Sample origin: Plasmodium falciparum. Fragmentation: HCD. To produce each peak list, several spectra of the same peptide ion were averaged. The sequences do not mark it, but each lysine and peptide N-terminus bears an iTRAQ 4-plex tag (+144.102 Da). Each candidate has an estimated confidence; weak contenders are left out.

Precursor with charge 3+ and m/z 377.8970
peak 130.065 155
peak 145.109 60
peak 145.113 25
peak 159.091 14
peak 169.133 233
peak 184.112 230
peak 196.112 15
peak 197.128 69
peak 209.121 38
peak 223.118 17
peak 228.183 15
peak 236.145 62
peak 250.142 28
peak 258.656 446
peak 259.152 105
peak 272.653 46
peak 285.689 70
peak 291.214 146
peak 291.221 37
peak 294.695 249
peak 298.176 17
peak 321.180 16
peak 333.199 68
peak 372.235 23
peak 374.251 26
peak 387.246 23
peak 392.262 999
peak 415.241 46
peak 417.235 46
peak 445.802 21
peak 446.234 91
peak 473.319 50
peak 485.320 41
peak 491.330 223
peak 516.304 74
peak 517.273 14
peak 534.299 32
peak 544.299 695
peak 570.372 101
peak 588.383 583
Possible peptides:
1) NWVPVTK | confident
Chemical formula: C48[13C]6H86N12[15N]2O12; Share of listed intensity explained: 72%; Order not shown by the fragments: W2-V3
Assigned peaks:
145.109 tag ion
159.091 imm. W
169.133 int. VP-CO
197.128 int. VP
259.152 b1
285.689 y4-H2O^2
291.214 y1
294.695 y4^2
298.176 int. PVT
374.251 y2-H2O
392.262 y2
417.235 a2
473.319 y3-H2O
491.330 y3
516.304 a3
544.299 b3
570.372 y4-H2O
588.383 y4